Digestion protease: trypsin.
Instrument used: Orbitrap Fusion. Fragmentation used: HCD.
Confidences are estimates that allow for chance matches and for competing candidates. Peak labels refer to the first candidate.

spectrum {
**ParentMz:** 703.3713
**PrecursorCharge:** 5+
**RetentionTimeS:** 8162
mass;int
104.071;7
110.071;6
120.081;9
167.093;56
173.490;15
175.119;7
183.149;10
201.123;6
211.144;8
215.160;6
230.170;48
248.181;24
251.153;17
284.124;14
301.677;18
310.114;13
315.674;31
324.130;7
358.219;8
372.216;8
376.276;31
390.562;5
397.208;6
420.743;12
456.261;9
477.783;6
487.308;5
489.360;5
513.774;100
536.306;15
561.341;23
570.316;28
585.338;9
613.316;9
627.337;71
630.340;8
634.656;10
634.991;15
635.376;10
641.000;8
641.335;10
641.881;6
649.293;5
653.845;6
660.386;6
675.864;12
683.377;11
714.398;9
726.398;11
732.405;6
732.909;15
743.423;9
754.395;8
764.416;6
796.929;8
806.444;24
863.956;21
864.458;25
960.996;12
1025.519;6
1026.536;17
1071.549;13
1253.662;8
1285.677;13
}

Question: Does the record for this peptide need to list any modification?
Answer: Yes, the peptide carries a TMT 6/10/11-plex tag on the N-terminus, carbamidomethylation on H13, a TMT 6/10/11-plex tag on K19, carbamidomethylation on C22 and a TMT 6/10/11-plex tag on K23.

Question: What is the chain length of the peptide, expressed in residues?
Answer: Length: 23 residues.

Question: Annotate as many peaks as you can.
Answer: 110.071 (imm. H) | 120.081 (imm. F) | 183.149 (internal LP-CO) | 211.144 (internal LP) | 230.170 (intact tag) | 251.153 (b2++) | 284.124 (internal PAD) | 310.114 (internal H[Carbamidomethyl]D) | 315.674 (b3++) | 324.130 (internal EH[Carbamidomethyl]) | 372.216 (b4++) | 376.276 (y1) | 397.208 (internal LPAD) | 420.743 (b5++) | 456.261 (b6++) | 487.308 (internal K[TMT6plex]E) | 513.774 (b7++) | 536.306 (y2) | 561.341 (y5++) | 570.316 (b8++) | 613.316 (b3-NH3) | 627.337 (b9++) | 630.340 (b3) | 634.656 (b14+++) | 634.991 (b14+++ 13C) | 635.376 (y3) | 641.000 (y11+++) | 641.335 (y11+++ 13C) | 649.293 (internal PLEH[Carbamidomethyl]D) | 675.864 (b10++) | 683.377 (y7++) | 726.398 (b4-NH3) | 732.405 (b11++) | 732.909 (y8++) | 743.423 (b4) | 764.416 (y4) | 796.929 (b12++) | 806.444 (y9++) | 863.956 (y10++) | 864.458 (y10++ 13C) | 960.996 (y11++) | 1025.519 (y12++) | 1026.536 (b7) | 1253.662 (b9)

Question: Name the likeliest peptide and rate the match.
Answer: [TMT6plex]-RDELPADLNPLEH[Carbamidomethyl]DFVEDK[TMT6plex]EVC[Carbamidomethyl]K[TMT6plex] - 0.90